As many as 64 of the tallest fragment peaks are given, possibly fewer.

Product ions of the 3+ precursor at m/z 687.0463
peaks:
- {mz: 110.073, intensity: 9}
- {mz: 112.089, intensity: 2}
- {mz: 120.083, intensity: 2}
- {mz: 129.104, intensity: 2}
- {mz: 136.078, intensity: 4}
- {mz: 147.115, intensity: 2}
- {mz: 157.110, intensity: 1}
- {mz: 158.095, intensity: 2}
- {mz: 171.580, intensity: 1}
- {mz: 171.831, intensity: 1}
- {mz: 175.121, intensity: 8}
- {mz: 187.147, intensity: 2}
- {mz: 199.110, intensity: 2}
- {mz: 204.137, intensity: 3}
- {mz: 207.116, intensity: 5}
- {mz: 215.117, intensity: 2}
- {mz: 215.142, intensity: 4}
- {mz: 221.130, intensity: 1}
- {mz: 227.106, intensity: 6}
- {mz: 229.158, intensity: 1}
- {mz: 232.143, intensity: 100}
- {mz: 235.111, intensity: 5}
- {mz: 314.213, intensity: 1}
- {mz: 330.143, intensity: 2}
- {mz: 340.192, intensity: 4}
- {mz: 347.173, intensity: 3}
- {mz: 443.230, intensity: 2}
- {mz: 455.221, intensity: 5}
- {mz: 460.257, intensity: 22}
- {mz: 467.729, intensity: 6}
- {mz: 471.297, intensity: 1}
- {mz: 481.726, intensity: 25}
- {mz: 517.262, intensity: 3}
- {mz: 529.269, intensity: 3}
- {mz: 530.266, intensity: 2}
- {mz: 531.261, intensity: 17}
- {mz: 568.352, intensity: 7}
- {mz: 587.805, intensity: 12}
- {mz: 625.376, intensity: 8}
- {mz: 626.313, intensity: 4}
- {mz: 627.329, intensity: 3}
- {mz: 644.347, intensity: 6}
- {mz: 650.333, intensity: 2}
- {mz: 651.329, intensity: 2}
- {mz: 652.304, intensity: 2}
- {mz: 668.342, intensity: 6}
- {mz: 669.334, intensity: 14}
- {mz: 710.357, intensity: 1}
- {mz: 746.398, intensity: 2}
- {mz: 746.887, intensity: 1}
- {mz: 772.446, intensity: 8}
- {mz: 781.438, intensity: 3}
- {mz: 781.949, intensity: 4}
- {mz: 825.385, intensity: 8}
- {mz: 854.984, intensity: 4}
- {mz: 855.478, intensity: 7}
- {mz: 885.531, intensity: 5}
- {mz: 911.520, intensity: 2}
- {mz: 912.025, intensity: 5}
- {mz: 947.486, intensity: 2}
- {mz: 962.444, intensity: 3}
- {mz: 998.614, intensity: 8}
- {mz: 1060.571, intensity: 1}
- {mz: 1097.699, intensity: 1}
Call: [Gln->pyro-Glu]-QREEALDHVLLFGPPGLGK, 99%
Mods: cyclisation to pyroglutamate on the N-terminus | Theoretical neutral mass: 2058.0898 Da | Precursor error: +13.2 ppm | Backbone bonds with an ion: 11 of 18 | Neutral mass: 2058.117 Da
Assigned peaks:
ion	m/z
b8^2+	481.726
b9^2+	531.261
b10^2+	587.805
Imm-H	110.073
b7	825.385
y10	998.614
y7	625.376
y8	772.446
y6	568.352
b11^2+	644.347
y9	885.531
b8	962.444
y2	204.137
Imm-F	120.083
b13^2+	746.398
y1-18	129.104
y1	147.115
Imm-R-17	112.089
y5	471.297
b6	710.357

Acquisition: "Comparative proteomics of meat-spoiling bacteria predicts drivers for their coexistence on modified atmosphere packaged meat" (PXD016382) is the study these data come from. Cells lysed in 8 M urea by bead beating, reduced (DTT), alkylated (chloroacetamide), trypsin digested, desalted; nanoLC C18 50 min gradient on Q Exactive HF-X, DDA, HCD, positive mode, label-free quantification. Conditions of this sample: material: bacterial cells; medium: meat simulation medium; time: exponential growth phase. Digest: trypsin. The instrument was Q Exactive HF-X, and the fragmentation method was HCD.